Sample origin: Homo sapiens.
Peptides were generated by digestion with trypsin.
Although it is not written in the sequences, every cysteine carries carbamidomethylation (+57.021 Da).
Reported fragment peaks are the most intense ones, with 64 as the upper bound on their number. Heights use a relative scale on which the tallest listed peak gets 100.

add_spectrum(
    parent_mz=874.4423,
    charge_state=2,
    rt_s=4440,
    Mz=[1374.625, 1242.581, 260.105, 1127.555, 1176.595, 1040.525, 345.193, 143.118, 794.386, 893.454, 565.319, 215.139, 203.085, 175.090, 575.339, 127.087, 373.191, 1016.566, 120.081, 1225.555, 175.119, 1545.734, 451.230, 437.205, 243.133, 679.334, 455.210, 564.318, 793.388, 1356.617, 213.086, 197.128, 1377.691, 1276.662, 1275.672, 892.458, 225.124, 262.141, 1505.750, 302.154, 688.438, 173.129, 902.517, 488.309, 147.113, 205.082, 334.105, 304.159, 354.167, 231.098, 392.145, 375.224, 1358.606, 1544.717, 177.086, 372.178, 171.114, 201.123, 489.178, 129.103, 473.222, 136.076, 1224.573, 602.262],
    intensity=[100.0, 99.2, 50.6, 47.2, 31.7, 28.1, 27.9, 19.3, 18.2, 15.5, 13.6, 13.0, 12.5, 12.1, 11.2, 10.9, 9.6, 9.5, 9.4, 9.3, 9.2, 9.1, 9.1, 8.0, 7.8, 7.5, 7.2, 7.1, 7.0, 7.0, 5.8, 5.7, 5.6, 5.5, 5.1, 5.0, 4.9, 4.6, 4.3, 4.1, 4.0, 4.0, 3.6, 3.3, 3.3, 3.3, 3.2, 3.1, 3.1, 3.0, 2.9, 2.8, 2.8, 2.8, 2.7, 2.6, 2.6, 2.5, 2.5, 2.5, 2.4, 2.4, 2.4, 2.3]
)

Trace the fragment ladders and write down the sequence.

Given a precursor m/z of 874.4423 and a charge of 2+, the neutral mass equals 1746.870 Da.

Reading the y ions from the C-terminus, with water plus a proton (19.018) as the start:
y1 147.113: +128.095 = K
y2 262.141: +115.028 = D
y3 375.224: +113.083 = L/I
y4 488.309: +113.085 = L/I
y5 575.339: +87.030 = S
y? 902.517: +327.178 = residues left unassigned
y? 1016.566: +114.049 = N
y? 1176.595: +160.029 = C(+57.02)
y? 1275.672: +99.077 = V
y? 1505.750: +230.078 = a gap that could be E + T
Remaining mass between the last y ion and MH+: 242.13 = a gap that could be E + L/I, or K + N

b ions in order from the N-terminus, measured from a proton (1.007):
b2 243.133: +242.126 = a gap that could be E + L/I, or K + N
b3 372.178: +129.045 = E
b4 473.222: +101.044 = T

From these steps alone: <gap 242.126>ETVCN<gap 327.178>SLLDK. Read L as L or I.

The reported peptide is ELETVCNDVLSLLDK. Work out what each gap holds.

242.126 = EL (calculated 242.127)
327.178 = DVL (calculated 327.179)
The peptide's calculated mass is 1746.871 Da.

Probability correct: 0.99
What each peak is: 129.103 (y(1)-H2O), 147.113 (y(1)), 215.139 (a(2)), 225.124 (b(2)-H2O), 243.133 (b(2)), 262.141 (y(2)), 354.167 (b(3)-H2O), 372.178 (b(3)), 375.224 (y(3)), 455.210 (b(4)-H2O), 473.222 (b(4)), 488.309 (y(4)), 489.178 (VCND internal), 575.339 (y(5)), 902.517 (y(8)), 1016.566 (y(9)), 1176.595 (y(10)), 1242.581 (b(11)-H2O), 1275.672 (y(11)), 1505.750 (y(13))